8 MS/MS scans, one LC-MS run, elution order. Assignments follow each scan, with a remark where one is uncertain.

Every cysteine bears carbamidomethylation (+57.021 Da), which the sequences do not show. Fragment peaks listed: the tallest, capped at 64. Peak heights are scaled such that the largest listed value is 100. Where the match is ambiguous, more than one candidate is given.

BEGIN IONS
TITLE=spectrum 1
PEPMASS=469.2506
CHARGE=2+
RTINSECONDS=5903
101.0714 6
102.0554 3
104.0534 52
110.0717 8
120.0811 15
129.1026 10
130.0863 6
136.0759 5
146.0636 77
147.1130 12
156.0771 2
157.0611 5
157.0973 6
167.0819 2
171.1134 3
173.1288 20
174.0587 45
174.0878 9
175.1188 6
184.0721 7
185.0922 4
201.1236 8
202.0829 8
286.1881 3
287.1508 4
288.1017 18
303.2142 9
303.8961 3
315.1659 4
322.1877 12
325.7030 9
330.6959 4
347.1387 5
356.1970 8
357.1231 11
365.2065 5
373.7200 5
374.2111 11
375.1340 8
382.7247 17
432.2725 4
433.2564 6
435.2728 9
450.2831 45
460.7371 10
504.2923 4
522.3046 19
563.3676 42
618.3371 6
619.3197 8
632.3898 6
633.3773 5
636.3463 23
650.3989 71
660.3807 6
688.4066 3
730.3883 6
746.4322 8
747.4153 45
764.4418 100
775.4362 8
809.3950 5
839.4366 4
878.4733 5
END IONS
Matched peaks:
147.1130 → y1
303.2142 → y2
450.2831 → y3
563.3676 → y4
650.3989 → y5
325.7030 → y5(2+)
764.4418 → y6
382.7247 → y6(2+)
174.0587 → b1
288.1017 → b2
375.1340 → b3
129.1026 → y1-H2O
130.0863 → y1-NH3
286.1881 → y2-NH3
432.2725 → y3-H2O
433.2564 → y3-NH3
632.3898 → y5-H2O
633.3773 → y5-NH3
746.4322 → y6-H2O
747.4153 → y6-NH3
373.7200 → y6-H2O(2+)
374.2111 → y6-NH3(2+)
357.1231 → b3-H2O
146.0636 → a1
347.1387 → a3
460.7371 → p-NH3(2+)
173.1288 → internal-SL-CO
174.0878 → internal-NS-CO
184.0721 → internal-NS-H2O
201.1236 → internal-SL
202.0829 → internal-NS
315.1659 → internal-NSL
504.2923 → internal-SLFR
104.0534 → M immonium
120.0811 → F immonium
Suggested sequence: [Acetyl]-MNSLFRK
Confidence: 0.99
Alternative assignments: none found
Mods: acetylation on the N-terminus | Matched intensity: 79%

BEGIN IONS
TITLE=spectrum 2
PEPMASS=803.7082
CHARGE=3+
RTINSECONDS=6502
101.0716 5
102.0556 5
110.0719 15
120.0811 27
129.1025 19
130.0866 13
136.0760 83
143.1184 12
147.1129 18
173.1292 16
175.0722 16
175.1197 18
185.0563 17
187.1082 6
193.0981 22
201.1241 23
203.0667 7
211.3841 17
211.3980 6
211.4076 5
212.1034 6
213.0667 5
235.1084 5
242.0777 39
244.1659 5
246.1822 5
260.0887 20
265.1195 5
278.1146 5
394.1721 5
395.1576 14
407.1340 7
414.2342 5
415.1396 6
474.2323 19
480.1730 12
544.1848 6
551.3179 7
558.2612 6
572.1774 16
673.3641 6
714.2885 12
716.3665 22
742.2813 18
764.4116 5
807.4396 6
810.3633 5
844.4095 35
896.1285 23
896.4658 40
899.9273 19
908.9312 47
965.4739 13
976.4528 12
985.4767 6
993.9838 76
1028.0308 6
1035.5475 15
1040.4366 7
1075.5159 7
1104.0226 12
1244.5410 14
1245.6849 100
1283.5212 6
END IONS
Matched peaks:
147.1129 → y1
246.1822 → y2
551.3179 → y5
844.4095 → y15(2+)
908.9312 → y16(2+)
965.4739 → y17(2+)
993.9838 → y18(2+)
1075.5159 → y19(2+)
1104.0226 → y20(2+)
203.0667 → b2
260.0887 → b3
480.1730 → b5
129.1025 → y1-H2O
130.0866 → y1-NH3
899.9273 → y16-H2O(2+)
985.4767 → y18-NH3(2+)
185.0563 → b2-H2O
242.0777 → b3-H2O
175.0722 → a2
278.1146 → internal-GYG
101.0716 → Q immonium
102.0556 → E immonium
110.0719 → H immonium
120.0811 → F immonium
136.0760 → Y immonium
Suggested sequence: DSGYGIESCGHPIEVQ[Deamidated]QTGFVK
Confidence: 0.55
Alternative assignments: DSGYGIESCGHPIEVQQ[Deamidated]TGFVK (prob. 0.35)
Positional isomers that this scan does not fully resolve.

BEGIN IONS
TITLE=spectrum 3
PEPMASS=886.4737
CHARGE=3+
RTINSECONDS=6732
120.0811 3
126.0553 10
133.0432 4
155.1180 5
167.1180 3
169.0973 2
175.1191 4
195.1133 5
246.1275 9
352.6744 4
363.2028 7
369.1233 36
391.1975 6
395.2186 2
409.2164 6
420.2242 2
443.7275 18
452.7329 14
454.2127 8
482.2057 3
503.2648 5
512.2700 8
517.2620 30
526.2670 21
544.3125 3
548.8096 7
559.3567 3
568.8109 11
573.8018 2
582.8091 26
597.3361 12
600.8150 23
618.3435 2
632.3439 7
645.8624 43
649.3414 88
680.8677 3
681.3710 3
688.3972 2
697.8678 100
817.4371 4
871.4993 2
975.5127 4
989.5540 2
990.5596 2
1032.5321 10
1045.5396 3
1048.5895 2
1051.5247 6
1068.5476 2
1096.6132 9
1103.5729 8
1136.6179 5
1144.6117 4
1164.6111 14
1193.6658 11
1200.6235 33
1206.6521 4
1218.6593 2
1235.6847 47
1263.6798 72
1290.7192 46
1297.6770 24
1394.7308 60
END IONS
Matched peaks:
175.1191 → y1
559.3567 → y5
688.3972 → y6
975.5127 → y9
1032.5321 → y10
1103.5729 → y11
1200.6235 → y12
600.8150 → y12(2+)
1297.6770 → y13
649.3414 → y13(2+)
1394.7308 → y14
697.8678 → y14(2+)
544.3125 → b4
352.6744 → b5(2+)
409.2164 → b6(2+)
452.7329 → b7(2+)
1051.5247 → b8
526.2670 → b8(2+)
1164.6111 → b9
582.8091 → b9(2+)
1263.6798 → b10
632.3439 → b10(2+)
680.8677 → b11(2+)
443.7275 → b7-H2O(2+)
517.2620 → b8-H2O(2+)
573.8018 → b9-H2O(2+)
1136.6179 → a9
1235.6847 → a10
167.1180 → internal-PP-CO
169.0973 → internal-PA
195.1133 → internal-PP
363.2028 → internal-PPPA
420.2242 → internal-PPPAG
120.0811 → F immonium
133.0432 → C(cam) immonium
681.3710 → b11(2+) isotope
Suggested sequence: RHLHCISFLVPPPAGGTEEVATIR
Confidence: 0.99
Alternative assignments: none found
Mods: only the fixed ones | Matched intensity: 72%

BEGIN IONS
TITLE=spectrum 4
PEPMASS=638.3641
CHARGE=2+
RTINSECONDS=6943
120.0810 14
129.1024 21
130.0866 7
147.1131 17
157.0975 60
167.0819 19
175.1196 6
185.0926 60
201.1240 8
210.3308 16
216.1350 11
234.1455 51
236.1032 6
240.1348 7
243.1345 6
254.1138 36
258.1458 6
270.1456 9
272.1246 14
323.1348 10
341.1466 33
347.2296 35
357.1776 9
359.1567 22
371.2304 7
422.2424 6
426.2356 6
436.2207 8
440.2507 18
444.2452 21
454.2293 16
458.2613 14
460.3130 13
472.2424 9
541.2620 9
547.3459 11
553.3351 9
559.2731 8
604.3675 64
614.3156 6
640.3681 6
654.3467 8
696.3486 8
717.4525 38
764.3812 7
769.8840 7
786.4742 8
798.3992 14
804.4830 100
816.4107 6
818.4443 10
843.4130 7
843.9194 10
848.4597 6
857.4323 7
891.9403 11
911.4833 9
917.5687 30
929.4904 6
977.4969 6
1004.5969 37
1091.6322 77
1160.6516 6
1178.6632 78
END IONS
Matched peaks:
147.1131 → y1
234.1455 → y2
347.2296 → y3
460.3130 → y4
547.3459 → y5
604.3675 → y6
717.4525 → y7
804.4830 → y8
917.5687 → y9
1004.5969 → y10
1091.6322 → y11
1178.6632 → y12
185.0926 → b2
272.1246 → b3
359.1567 → b4
472.2424 → b5
559.2731 → b6
816.4107 → b9
929.4904 → b10
129.1024 → y1-H2O
130.0866 → y1-NH3
216.1350 → y2-H2O
786.4742 → y8-H2O
1160.6516 → y12-H2O
167.0819 → b2-H2O
254.1138 → b3-H2O
341.1466 → b4-H2O
454.2293 → b5-H2O
541.2620 → b6-H2O
654.3467 → b7-H2O
798.3992 → b9-H2O
911.4833 → b10-H2O
157.0975 → a2
444.2452 → a5
201.1240 → internal-SL
240.1348 → internal-SIG-H2O
258.1458 → internal-SIG
371.2304 → internal-LSIG
Suggested sequence: PSSSLSIGSIISK
Confidence: 0.99
Alternative assignments: none found
Mods: none | Matched intensity: 81%

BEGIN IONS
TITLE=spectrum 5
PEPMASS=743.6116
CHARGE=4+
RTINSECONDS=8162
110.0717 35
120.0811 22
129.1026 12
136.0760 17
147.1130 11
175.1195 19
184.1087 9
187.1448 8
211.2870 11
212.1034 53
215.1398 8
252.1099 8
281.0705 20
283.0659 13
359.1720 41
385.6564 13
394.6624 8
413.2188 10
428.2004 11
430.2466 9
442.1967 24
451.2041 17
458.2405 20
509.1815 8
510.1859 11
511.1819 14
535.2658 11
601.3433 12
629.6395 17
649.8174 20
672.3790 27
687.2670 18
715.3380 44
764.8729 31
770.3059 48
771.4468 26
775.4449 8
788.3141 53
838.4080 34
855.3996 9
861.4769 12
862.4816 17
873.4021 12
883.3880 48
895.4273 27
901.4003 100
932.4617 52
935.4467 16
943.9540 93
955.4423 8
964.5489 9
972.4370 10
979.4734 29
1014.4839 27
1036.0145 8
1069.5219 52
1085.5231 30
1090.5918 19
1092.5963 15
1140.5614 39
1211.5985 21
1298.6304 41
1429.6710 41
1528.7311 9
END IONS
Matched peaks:
175.1195 → y1
932.4617 → y8
1069.5219 → y9
535.2658 → y9(2+)
1140.5614 → y10
1211.5985 → y11
1298.6304 → y12
649.8174 → y12(2+)
1429.6710 → y13
715.3380 → y13(2+)
1528.7311 → y14
764.8729 → y14(2+)
838.4080 → y15(2+)
895.4273 → y16(2+)
943.9540 → y17(2+)
629.6395 → y17(3+)
979.4734 → y18(2+)
1036.0145 → y19(2+)
252.1099 → b3
687.2670 → b7
788.3141 → b8
394.6624 → b8(2+)
901.4003 → b9
451.2041 → b9(2+)
1014.4839 → b10
1085.5231 → b11
935.4467 → y17-NH3(2+)
770.3059 → b8-H2O
385.6564 → b8-H2O(2+)
883.3880 → b9-H2O
442.1967 → b9-H2O(2+)
873.4021 → a9
184.1087 → internal-PN-CO
187.1448 → internal-TL-CO
212.1034 → internal-PN
215.1398 → internal-TL
359.1720 → internal-PNF
458.2405 → internal-PNFV
110.0717 → H immonium
120.0811 → F immonium
Suggested sequence: GGHFCGATLIAPNFVMSAAHCVAN[Deamidated]VNVR
Confidence: 0.60
Alternative assignments: GGHFCGATLIAPNFVMSAAHCVANVN[Deamidated]VR (prob. 0.40)
Positional isomers that this scan does not fully resolve.

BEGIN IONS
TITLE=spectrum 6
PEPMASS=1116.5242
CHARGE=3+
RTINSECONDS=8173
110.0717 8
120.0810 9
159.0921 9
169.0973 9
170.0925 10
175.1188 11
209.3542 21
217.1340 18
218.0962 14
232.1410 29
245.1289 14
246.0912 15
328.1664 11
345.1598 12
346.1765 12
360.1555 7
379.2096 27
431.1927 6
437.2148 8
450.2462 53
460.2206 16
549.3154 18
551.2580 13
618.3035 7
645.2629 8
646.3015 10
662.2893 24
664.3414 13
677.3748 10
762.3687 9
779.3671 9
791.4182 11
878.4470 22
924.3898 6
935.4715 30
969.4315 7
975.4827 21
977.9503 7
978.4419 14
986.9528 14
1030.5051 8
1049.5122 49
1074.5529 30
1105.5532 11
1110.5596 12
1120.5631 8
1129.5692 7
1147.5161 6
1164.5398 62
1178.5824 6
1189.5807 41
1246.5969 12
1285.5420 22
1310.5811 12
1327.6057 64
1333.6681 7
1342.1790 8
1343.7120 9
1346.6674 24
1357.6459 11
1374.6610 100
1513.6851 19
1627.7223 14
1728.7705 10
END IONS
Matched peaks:
175.1188 → y1
232.1410 → y2
379.2096 → y3
450.2462 → y4
549.3154 → y5
677.3748 → y6
791.4182 → y7
878.4470 → y8
935.4715 → y9
1049.5122 → y10
1164.5398 → y11
1327.6057 → y12
1513.6851 → y13
1627.7223 → y14
1728.7705 → y15
986.9528 → y17(2+)
246.0912 → b2
345.1598 → b3
762.3687 → b6
975.4827 → b8
1074.5529 → b9
1189.5807 → b10
1246.5969 → b11
1374.6610 → b12
1147.5161 → y11-NH3
1310.5811 → y12-NH3
977.9503 → y17-H2O(2+)
978.4419 → y17-NH3(2+)
1357.6459 → b12-NH3
218.0962 → a2
1346.6674 → a12
217.1340 → internal-PF-CO
245.1289 → internal-PF
328.1664 → internal-PFT-H2O
346.1765 → internal-PFT
460.2206 → internal-PFTN
646.3015 → internal-PFTNW
120.0810 → F immonium
159.0921 → W immonium
Suggested sequence: NMVNFRNVVDGQPFTNWYDNGSNQVAFGR isolated at M+1
Confidence: 0.90
Alternative assignments: none found
Mods: none | Matched intensity: 77%

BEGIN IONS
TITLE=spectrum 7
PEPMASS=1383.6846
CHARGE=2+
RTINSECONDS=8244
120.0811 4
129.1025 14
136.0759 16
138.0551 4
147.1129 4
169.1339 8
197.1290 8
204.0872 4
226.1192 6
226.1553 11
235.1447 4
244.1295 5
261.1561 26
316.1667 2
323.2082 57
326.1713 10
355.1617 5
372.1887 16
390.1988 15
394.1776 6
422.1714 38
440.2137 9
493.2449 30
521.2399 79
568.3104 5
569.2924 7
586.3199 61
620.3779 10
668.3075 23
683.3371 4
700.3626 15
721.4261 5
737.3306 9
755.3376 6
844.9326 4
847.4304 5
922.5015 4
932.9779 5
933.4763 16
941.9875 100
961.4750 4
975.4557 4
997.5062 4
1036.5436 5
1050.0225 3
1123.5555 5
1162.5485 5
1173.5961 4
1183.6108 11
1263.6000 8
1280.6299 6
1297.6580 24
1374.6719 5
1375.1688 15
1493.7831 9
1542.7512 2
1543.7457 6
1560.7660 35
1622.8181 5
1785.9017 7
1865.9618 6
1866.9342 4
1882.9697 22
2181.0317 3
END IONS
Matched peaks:
147.1129 → y1
261.1561 → y2
390.1988 → y3
586.3199 → y5
700.3626 → y6
847.4304 → y7
961.4750 → y8
1162.5485 → y10
1263.6000 → y11
1560.7660 → y14
844.9326 → y15(2+)
1785.9017 → y16
1882.9697 → y17
941.9875 → y17(2+)
1050.0225 → y19(2+)
1123.5555 → y20(2+)
422.1714 → b3
521.2399 → b4
668.3075 → b5
755.3376 → b6
2181.0317 → b19
129.1025 → y1-H2O
244.1295 → y2-NH3
372.1887 → y3-H2O
568.3104 → y5-H2O
569.2924 → y5-NH3
683.3371 → y6-NH3
1542.7512 → y14-H2O
1543.7457 → y14-NH3
932.9779 → y17-H2O(2+)
933.4763 → y17-NH3(2+)
997.5062 → y18-H2O(2+)
737.3306 → b6-H2O
394.1776 → a3
493.2449 → a4
1374.6719 → p-H2O(2+)
1375.1688 → p-NH3(2+)
169.1339 → internal-PV-CO
197.1290 → internal-PV
226.1553 → internal-PK
323.2082 → internal-PPK
326.1713 → internal-PVE
440.2137 → internal-NPVE
620.3779 → internal-PPKPSI
120.0811 → F immonium
136.0759 → Y immonium
Suggested sequence: [Gln->pyro-Glu]-QFYVFSEPPKPSITSNNFNPVENK
Confidence: 0.99
Alternative assignments: none found
Mods: cyclisation to pyroglutamate on the N-terminus | Matched intensity: 87%

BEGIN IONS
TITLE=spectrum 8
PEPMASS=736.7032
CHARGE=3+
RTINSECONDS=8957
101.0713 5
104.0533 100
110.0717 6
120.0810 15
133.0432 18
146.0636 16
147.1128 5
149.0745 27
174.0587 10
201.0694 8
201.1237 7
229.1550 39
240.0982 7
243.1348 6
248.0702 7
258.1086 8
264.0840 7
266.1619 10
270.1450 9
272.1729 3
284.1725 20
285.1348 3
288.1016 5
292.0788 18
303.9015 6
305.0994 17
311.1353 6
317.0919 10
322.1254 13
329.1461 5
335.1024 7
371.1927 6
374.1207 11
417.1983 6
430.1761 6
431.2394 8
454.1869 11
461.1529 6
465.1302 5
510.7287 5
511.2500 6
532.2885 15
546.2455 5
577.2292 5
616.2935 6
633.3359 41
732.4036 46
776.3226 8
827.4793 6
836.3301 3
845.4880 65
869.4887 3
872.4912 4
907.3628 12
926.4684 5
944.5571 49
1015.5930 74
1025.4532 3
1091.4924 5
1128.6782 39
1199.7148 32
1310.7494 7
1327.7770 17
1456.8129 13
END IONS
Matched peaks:
147.1128 → y1
284.1725 → y2
431.2394 → y3
532.2885 → y4
633.3359 → y5
732.4036 → y6
845.4880 → y7
944.5571 → y8
1015.5930 → y9
1128.6782 → y10
1199.7148 → y11
1327.7770 → y12
1456.8129 → y13
872.4912 → y16(2+)
174.0587 → b1
305.0994 → b2
465.1302 → b3
266.1619 → y2-H2O
827.4793 → y7-H2O
1310.7494 → y12-NH3
146.0636 → a1
201.1237 → internal-SL
240.0982 → internal-EQ-H2O
243.1348 → internal-LE
248.0702 → internal-CS
258.1086 → internal-EQ
264.0840 → internal-MC-CO
285.1348 → internal-FH
292.0788 → internal-MC
311.1353 → internal-EQA-H2O
317.0919 → internal-CSS-H2O
329.1461 → internal-EQA
335.1024 → internal-CSS
371.1927 → internal-LEQ
417.1983 → internal-SSLE
101.0713 → Q immonium
104.0533 → M immonium
110.0717 → H immonium
120.0810 → F immonium
133.0432 → C(cam) immonium
Suggested sequence: [Acetyl]-MMCSSLEQALAVLVTTFHK
Confidence: 0.99
Alternative assignments: none found
Mods: acetylation on the N-terminus | Matched intensity: 78%

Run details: Origin (species): Homo sapiens. The study compares the metaproteome (human and bacterial proteins) of chewing-stimulated saliva from patients with periodontitis, patients with dental caries and orally healthy individuals, with 10 subjects per group. Each saliva sample was analysed once by shotgun proteomics. The sample: material: stimulated saliva; extract: LysC and trypsin digest; method: nano-LC C18 reversed phase, Q Exactive HF, top12 DDA HCD. The peptides come from proteins digested with trypsin. The fragmentation method was HCD.